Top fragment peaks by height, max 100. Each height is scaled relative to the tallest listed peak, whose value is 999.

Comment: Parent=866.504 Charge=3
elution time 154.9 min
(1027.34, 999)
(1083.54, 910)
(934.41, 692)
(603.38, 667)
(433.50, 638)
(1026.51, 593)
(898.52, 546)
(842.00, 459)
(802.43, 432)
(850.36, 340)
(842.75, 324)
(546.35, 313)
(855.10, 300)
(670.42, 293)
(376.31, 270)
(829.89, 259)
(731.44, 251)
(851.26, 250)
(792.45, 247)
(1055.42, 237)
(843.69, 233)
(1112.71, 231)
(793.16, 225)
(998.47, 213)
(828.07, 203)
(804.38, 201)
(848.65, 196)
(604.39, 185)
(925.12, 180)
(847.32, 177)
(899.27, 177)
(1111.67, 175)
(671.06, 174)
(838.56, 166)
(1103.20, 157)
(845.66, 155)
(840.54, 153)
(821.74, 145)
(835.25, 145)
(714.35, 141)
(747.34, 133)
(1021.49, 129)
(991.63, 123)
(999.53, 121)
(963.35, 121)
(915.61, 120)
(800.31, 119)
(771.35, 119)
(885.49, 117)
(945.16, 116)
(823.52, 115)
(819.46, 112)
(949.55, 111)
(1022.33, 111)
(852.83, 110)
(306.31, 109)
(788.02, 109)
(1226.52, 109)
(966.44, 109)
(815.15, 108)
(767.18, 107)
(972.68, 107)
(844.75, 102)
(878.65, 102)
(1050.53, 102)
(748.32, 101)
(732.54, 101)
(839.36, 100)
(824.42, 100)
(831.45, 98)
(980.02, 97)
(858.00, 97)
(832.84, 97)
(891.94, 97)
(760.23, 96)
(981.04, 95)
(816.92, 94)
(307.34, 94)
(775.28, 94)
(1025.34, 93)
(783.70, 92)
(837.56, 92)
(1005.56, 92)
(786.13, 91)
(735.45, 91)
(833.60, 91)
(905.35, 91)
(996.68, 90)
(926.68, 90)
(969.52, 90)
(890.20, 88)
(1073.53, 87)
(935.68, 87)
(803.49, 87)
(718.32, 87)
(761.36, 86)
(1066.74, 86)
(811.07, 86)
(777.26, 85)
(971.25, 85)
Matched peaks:
376.31 → y(1)
433.50 → y(2)
546.35 → y(3)
603.38 → y(4)
731.44 → y(5)
802.43 → y(6)
915.61 → y(7)
771.35 → b(5)
885.49 → b(6)
670.42 → b(10) 2+
792.45 → b(12) 2+
842.00 → b(13) 2+
898.52 → b(14) 2+
934.41 → b(15) 2+
1026.51 → b(17) 2+
1083.54 → b(18) 2+
1111.67 → b(19) 2+ or y(9)-H2O
604.39 → y(4) isotope
732.54 → y(5) isotope
803.49 → y(6) isotope
Matches:
* [TMT6plex]-VISELNGK[Acetyl]NIEDVIAQGIGK[TMT6plex]	99%
Formula: C109[13C]8H199N27[15N]2O36 | Calculated monoisotopic mass: 2596.4842 Da | Explained intensity: 39% | Bonds covered: 11 of 19 | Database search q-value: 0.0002 | Protein match: Large ribosomal subunit protein P2 (RPLP2, P05387) | Species: Homo sapiens

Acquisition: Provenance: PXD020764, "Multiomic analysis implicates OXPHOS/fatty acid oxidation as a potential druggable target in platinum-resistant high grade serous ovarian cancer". This sample is of Homo sapiens origin. Sample details: material: cells; health: high grade serous ovarian cancer; extract: acetyl-lysine peptide enrichment (acetylome); multiplexed conditions: cell line pairs (platinum-sensitive and resistant), carboplatin 8 h, 24 h or vehicle, plus bridge channel. Proteins were subjected to digestion with trypsin. Setup: Orbitrap Fusion, CID. Fragment masses are of low resolution, good to about 0.5 m/z.